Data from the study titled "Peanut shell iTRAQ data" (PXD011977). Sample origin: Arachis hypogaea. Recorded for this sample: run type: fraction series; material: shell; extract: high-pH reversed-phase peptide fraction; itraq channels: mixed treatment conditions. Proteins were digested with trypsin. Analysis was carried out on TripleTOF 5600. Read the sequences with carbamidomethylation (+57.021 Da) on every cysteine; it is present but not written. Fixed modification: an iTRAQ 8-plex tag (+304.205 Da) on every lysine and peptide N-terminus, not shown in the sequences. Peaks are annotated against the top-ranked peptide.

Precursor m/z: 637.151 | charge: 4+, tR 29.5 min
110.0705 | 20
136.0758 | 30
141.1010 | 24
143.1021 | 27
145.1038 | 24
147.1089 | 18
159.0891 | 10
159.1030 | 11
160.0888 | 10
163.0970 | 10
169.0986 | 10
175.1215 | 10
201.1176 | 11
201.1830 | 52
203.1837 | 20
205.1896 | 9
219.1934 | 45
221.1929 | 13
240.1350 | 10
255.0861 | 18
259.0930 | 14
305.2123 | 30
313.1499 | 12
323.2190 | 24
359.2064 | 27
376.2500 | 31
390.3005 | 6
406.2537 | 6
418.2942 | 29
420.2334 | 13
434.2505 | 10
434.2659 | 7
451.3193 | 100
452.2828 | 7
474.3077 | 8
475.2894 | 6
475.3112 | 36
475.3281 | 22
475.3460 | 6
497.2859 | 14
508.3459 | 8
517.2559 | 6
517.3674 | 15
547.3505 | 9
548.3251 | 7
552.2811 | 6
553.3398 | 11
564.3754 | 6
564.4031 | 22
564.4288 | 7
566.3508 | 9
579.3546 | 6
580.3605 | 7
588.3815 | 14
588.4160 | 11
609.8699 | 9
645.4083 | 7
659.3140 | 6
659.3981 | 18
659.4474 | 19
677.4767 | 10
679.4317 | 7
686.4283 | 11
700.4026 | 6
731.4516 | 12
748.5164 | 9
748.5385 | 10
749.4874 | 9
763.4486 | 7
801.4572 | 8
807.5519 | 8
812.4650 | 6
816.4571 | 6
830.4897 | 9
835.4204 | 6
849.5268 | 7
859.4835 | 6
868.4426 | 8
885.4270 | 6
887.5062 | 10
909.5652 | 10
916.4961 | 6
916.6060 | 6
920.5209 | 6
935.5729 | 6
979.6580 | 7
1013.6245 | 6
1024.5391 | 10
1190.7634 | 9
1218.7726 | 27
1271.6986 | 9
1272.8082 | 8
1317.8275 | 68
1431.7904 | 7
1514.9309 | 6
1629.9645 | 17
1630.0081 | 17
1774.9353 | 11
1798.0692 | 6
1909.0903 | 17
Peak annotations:
ion	m/z
y1	451.3193
y2	564.4031
y3	677.4767
y4	748.5164
y6	916.6060
y8^2	566.3508
b1	420.2334
b3	909.5652
b5^2	553.3398
b6	1218.7726
b7	1317.8275
b10	1629.9645
b12	1798.0692
y7-NH3	1013.6245
a6	1190.7634
int. PTN	313.1499
tag ion	305.2123
Possible sequences:
#1 N(+0.98)GKPVLVPTNPAALLK (99%)
Modified residues: deamidation on N1; Formula: C96[13C]21H201N28[15N]3O30; Calculated mass: 2544.5771 Da; Matched intensity: 26%; Cleavages seen: 11 of 15